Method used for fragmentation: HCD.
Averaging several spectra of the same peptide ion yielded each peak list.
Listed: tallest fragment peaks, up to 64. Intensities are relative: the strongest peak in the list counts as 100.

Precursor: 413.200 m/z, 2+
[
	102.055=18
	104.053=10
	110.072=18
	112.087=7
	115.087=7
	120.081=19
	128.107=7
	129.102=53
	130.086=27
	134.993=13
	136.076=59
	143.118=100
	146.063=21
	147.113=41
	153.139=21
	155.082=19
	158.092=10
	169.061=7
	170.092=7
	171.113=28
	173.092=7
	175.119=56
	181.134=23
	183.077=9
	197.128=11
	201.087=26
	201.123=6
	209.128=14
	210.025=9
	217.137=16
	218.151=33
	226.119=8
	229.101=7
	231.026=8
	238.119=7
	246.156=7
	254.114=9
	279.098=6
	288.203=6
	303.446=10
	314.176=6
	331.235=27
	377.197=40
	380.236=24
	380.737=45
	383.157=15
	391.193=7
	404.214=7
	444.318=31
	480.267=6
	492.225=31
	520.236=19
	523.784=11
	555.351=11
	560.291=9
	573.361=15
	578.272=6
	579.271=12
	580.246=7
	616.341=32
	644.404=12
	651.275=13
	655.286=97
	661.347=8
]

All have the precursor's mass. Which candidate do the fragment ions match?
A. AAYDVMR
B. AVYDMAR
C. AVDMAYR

Final answer: B, AVYDMAR.

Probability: 99%
Identified fragments: y1 = 175.119 | y2 = 246.156 | y3 = 377.197 | y4 = 492.225 | y5 = 655.286 | b2 = 171.113 | b5 = 580.246 | b6 = 651.275 | y1-NH3 = 158.092 | a2 = 143.118 | M immonium = 104.053 | R-NH3 immonium = 112.087 | Y immonium = 136.076